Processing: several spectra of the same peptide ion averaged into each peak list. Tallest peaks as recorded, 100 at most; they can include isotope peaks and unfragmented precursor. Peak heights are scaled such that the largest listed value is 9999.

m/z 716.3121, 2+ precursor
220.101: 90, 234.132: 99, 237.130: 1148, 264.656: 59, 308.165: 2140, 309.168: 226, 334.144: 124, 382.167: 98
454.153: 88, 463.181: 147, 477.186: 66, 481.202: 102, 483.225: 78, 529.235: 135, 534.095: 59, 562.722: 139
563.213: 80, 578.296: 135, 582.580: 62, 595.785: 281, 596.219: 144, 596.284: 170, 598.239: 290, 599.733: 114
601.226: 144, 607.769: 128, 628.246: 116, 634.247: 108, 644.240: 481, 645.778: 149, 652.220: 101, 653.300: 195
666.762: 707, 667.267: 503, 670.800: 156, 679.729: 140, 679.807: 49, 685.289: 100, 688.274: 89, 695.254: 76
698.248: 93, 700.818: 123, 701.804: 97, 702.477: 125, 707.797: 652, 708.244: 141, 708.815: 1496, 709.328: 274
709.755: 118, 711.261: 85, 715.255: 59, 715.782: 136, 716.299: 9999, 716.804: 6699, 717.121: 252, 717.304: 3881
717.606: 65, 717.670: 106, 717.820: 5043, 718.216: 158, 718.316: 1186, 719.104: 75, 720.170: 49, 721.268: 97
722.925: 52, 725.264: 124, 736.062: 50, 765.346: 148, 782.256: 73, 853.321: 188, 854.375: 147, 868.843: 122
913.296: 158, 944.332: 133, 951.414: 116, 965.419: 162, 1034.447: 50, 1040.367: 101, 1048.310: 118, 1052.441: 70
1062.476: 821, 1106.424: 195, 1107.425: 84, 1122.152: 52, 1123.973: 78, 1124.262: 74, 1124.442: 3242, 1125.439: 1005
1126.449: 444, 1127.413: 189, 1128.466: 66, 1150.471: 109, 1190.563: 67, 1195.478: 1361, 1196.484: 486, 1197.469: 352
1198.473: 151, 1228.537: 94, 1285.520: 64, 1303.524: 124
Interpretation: VHAPSSQEDC[Carbamidomethyl]SSK
Probability correct: 0.99
Next best: none close
Mods: carbamidomethylation on C10
Formula: C56H90N18O24S
Bond coverage: 9 of 12
Stretches of unproven order: P4-S6, C10-S11
Interpreted peaks: 716.299 is prec²⁺ | 716.804 is prec²⁺ M+1 | 717.304 is prec²⁺ M+2 | 1124.442 is y10 | 308.165 is b3 | 1195.478 is y11 | 237.130 is b2 | 1125.439 is y10 M+1 | 666.762 is y12²⁺ | 707.797 is prec-NH3²⁺ | 667.267 is y12²⁺ M+1 | 1196.484 is y11 M+1 | 644.240 is PSSQED internal | 1126.449 is y10 M+2 | 1197.469 is y11 M+2 | 598.239 is y11²⁺ | 309.168 is b3 M+1 | 1106.424 is y10-H2O | 853.321 is y7 | 1198.473 is y11 M+3 | 463.181 is y4-H2O | 596.219 is y5 | 708.244 is y6-NH3 | 562.722 is y10²⁺ | 725.264 is y6 | 951.414 is b9 | 599.733 is b11²⁺ | 634.247 is b12-H2O²⁺ | 481.202 is y4 | 1107.425 is y10-H2O M+1 | 1285.520 is b12

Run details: The sample derives from Zea mays. Fragmentation technique: CID.